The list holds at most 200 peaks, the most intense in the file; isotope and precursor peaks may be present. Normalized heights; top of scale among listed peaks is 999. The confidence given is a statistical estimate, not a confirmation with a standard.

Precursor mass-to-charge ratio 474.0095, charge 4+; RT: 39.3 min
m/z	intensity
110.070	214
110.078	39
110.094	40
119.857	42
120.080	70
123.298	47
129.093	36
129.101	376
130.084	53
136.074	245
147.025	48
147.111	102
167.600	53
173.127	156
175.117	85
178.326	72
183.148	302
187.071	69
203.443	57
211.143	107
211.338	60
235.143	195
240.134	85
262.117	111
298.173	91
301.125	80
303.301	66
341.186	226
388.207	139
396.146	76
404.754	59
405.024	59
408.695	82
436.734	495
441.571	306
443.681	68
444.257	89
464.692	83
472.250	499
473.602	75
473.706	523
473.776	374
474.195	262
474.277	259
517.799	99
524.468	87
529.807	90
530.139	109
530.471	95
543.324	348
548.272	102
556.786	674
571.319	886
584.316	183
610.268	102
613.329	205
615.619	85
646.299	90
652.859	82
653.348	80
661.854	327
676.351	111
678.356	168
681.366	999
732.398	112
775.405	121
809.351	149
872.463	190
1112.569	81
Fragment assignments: {"175.117": "y1+", "584.316": "y5+", "681.366": "y6+", "341.186": "y6++", "1112.569": "y10+", "556.786": "y10++", "613.329": "y11++", "661.854": "y12++", "441.571": "y12+++", "472.250": "b4+", "571.319": "b5+", "548.272": "y10-NH3++", "653.348": "y12-NH3++", "444.257": "a4+", "543.324": "a5+", "183.148": "int(PI-CO)", "211.143": "int(PI)", "298.173": "int(PIS)"}
Candidate sequences:
#1 RDSLVPISSEKPPSPQR - 90%
Monoisotopic mass: 1892.0116 Da; Precursor mass error: -1.4 ppm; Bonds covered: 7 of 16; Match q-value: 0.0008; Organism: Rhodotorula toruloides; Neutral mass: 1892.009 Da; Order not shown by the fragments: R1-L4, S8-K11, P13-Q16

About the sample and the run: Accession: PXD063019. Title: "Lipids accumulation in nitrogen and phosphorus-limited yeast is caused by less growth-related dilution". Organisms in this study: Yarrowia lipolytica and Rhodotorula toruloides. Digested with trypsin. Fragmentation | HCD.